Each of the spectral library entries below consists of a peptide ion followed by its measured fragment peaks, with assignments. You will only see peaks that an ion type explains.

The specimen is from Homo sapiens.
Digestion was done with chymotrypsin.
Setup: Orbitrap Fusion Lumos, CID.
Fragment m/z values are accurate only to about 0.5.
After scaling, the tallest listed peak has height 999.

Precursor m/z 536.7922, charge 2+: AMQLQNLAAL
203.14: 255 <b2 or y2>,
274.27: 142 <y3>,
331.21: 109 <b3>,
370.27: 36 <y4-17>,
387.28: 277 <y4>,
388.29: 48 <y4+i>,
444.25: 224 <b4>,
445.21: 45 <b4+i>,
501.30: 857 <y5>,
502.28: 204 <y5+i>,
528.04: 999 <prec-18^2>,
572.28: 850 <b5>,
573.30: 194 <b5+i>,
629.38: 250 <y6>,
630.36: 78 <y6+i>,
686.40: 308 <b6>,
687.43: 71 <b6+i>,
742.46: 135 <y7>,
743.42: 53 <y7+i>,
799.40: 297 <b7>,
800.42: 123 <b7+i>,
870.49: 664 <y8>,
871.50: 290 <y8+i>,
924.45: 67 <b9-17>,
941.55: 514 <b9>,
942.51: 278 <b9+i>
Confidence: 0.99

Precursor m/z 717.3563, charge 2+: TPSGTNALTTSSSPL
229.30: 317 <y2>,
316.30: 78 <y3>,
490.39: 98 <y5>,
591.46: 147 <y6>,
629.46: 68 <b7>,
692.50: 248 <y7>,
693.54: 134 <y7+i>,
708.42: 90 <prec-18^2>,
742.47: 225 <b8>,
743.46: 93 <b8+i>,
805.59: 82 <y8>,
843.54: 149 <b9>,
844.53: 87 <b9+i>,
944.56: 132 <b10>,
945.50: 72 <b10+i>,
1031.60: 80 <b11>,
1118.64: 169 <b12>,
1119.61: 97 <b12+i>,
1187.61: 174 <b13-18>,
1188.59: 132 <b13-18+i>,
1205.62: 999 <b13>,
1206.56: 597 <b13+i>
Confidence: 0.99

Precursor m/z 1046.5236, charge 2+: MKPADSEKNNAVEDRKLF
543.36: 58 <b5>,
563.46: 194 <y4>,
564.45: 50 <y4+i>,
678.51: 89 <y5>,
775.70: 81 <y13^2>,
807.58: 74 <y6>,
834.65: 92 <b15-18^2>,
917.23: 999 <y16^2>,
964.25: 170 <b17^2>,
1037.91: 220 <prec-18^2>,
1091.63: 50 <y9>,
1205.72: 104 <y10>,
1206.74: 57 <y10+i>,
1333.81: 91 <y11>,
1334.81: 52 <y11+i>,
1414.73: 58 <b13>,
1529.78: 140 <b14>,
1530.79: 75 <b14+i>,
1549.88: 195 <y13>,
1550.86: 115 <y13+i>
Confidence: 0.99